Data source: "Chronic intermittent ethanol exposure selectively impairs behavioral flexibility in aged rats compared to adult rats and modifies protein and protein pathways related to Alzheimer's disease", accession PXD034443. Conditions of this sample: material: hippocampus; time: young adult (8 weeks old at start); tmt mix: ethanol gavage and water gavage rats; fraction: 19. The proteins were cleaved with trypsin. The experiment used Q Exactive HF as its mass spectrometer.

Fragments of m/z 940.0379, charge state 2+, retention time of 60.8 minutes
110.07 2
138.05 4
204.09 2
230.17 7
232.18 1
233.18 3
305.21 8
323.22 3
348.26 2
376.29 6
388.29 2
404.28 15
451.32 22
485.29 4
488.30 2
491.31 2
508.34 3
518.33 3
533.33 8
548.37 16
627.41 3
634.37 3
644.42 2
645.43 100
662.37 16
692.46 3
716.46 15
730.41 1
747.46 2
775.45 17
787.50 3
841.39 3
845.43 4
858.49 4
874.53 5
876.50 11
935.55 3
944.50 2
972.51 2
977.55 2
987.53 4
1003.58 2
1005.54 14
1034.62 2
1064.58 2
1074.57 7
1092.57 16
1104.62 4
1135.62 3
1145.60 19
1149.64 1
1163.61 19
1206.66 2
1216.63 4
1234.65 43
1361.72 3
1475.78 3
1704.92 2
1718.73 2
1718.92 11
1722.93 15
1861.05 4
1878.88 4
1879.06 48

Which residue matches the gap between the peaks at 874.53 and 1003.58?
Gap: 129.05 | Match: glutamate (E) | Residue mass: 129.04

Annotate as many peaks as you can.
451.32: y1
548.37: y2
645.43: y3
716.46: y4
787.50: y5
874.53: y6
1003.58: y7
1104.62: y8
1475.78: y11
404.28: b1
533.33: b2
662.37: b3
775.45: b4
876.50: b5
1005.54: b6
1092.57: b7
1163.61: b8
1234.65: b9
627.41: y3-18
858.49: b5-18
987.53: b6-18
1074.57: b7-18
1145.60: b8-18
1216.63: b9-18
376.29: a1
634.37: a3
747.46: a4
977.55: a6
1064.58: a7
1135.62: a8
1879.06: prec
305.21: cleaved tag

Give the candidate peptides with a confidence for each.
(+304.21)-VEELTESAAPPK(+304.21) (prob. 99%)

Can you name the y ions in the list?
y1, y2, y3, y4, y5, y6, y7, y8 and y11.